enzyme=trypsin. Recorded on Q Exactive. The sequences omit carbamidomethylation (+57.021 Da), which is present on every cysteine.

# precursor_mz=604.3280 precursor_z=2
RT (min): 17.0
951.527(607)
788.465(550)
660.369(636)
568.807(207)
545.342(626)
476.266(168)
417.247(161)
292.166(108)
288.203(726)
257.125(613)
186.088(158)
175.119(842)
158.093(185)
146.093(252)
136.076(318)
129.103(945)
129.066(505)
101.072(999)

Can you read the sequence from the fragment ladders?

With m/z 604.3280 and charge 2+, the precursor has a neutral mass of 1206.641 Da.

y ions: C-terminus first, starting mass water plus a proton (19.018):
y1 175.119: +156.101 = R
y2 288.203: +113.084 = L/I
y3 417.247: +129.044 = E
y4 545.342: +128.095 = K
y5 660.369: +115.027 = D
y6 788.465: +128.096 = K
y7 951.527: +163.062 = Y
Beyond the last y ion, up to the whole peptide (MH+): 256.12 = possibly Q + Q

b ions, from the N-terminus, starting at a proton (1.007):
b ion 129.066: +128.059 = a gap (could be Q, or A + G, in either order)
b ion 257.125: +128.059 = Q

Combined: <128.059>QYKDKELR. These steps give only the mass of each gap. Each L may be isoleucine.

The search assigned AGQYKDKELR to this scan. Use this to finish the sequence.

- AG: calculated 128.059, observed 128.059
Peptide mass: 1206.636 Da (calculated).

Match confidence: 0.95
Assignments:
175.12 → y1 +R
288.20 → y2 +L
417.25 → y3 +E
545.34 → y4 +K
660.37 → y5 +D
788.47 → y6 +K
951.53 → y7 +Y
476.27 → y7++
568.81 → y9++ +GQ
129.07 → b2 +AG
257.13 → b3 +Q
158.09 → y1-NH3
101.07 → a2
186.09 → internal GQ
292.17 → internal YK
136.08 → imm Y